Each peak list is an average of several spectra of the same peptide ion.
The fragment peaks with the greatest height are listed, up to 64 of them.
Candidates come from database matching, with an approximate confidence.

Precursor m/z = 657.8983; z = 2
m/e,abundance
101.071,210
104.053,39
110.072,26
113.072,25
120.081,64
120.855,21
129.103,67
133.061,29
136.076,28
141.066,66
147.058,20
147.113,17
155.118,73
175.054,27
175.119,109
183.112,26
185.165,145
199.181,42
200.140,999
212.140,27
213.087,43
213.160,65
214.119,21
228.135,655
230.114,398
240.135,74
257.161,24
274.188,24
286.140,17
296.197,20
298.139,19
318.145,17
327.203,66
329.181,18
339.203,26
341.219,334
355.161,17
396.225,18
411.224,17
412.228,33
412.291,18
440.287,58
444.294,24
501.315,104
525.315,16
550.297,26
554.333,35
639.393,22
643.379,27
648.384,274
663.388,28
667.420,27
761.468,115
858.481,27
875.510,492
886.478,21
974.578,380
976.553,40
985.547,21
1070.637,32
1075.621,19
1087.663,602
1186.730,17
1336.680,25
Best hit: [+57.0215]-AVLVNIFGGIVR (prob. 99%)
PTMs: carbamidomethylation on the N-terminus
Calculated mass: 1313.7820 Da
Share of listed intensity explained: 77%
Backbone bonds with an ion: 10 of 11
Protein: Succinate--CoA ligase [ADP-forming] subunit beta (sucC, P0A836)
Position in protein: 313-324
Order not fixed by the main ion series: G9-I10
Fragment annotation:
mz,ion
101.071,a1
120.081,imm(F)
175.119,y1
185.165,int. VL-CO
200.140,a2
213.160,int. VL
214.119,int. VN
228.135,b2
257.161,y2-NH3
274.188,y2
327.203,int. LVN
341.219,b3
412.291,a4
440.287,b4
444.294,y4
501.315,y5
554.333,b5
648.384,y6
667.420,b6
761.468,y7
858.481,y8-NH3
875.510,y8
974.578,y9
1070.637,y10-NH3
1087.663,y10
1186.730,y11

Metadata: The sample was obtained from Escherichia coli. The data were collected using HCD fragmentation.